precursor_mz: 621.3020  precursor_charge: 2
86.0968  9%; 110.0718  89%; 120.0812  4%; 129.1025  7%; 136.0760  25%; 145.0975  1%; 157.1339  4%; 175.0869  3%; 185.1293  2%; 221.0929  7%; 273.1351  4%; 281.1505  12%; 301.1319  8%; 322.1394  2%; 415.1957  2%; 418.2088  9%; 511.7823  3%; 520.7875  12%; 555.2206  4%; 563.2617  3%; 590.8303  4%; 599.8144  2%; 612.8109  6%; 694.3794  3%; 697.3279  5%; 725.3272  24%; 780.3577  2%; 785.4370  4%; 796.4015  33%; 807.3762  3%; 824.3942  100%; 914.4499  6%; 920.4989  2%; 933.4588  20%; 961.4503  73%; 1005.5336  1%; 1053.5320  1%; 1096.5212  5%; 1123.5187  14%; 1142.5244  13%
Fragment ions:
| m/z | ion |
|---|---|
| 281.1505 | y2 +YV |
| 418.2088 | y3 +H |
| 415.1957 | b3 +REE |
| 725.3272 | b5 +FY |
| 824.3942 | b6 +V |
| 961.4503 | b7 +H |
| 807.3762 | b6-NH3 |
| 697.3279 | a5 |
| 796.4015 | a6 |
| 933.4588 | a7 |
| 273.1351 | int(HY-CO) |
| 301.1319 | int(HY) |
| 563.2617 | int(YVHY) |
| 110.0718 | H immonium |
| 120.0812 | F immonium |
| 136.0760 | Y immonium |
Putative IDs:
* REEFYVHYV (0.98)
Chemical formula: C59H80N14O16; Calculated monoisotopic mass: 1240.5877 Da; Protein match: Histone acetyltransferase KAT8 (KAT8, Q9H7Z6); Position in protein: 86-94; Observed mass: 1240.589 Da

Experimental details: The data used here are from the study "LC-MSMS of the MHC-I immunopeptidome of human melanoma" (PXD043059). Sample from Homo sapiens. Was there a digestion step? No, the peptides were measured without protease treatment. Which instrument? orbitrap.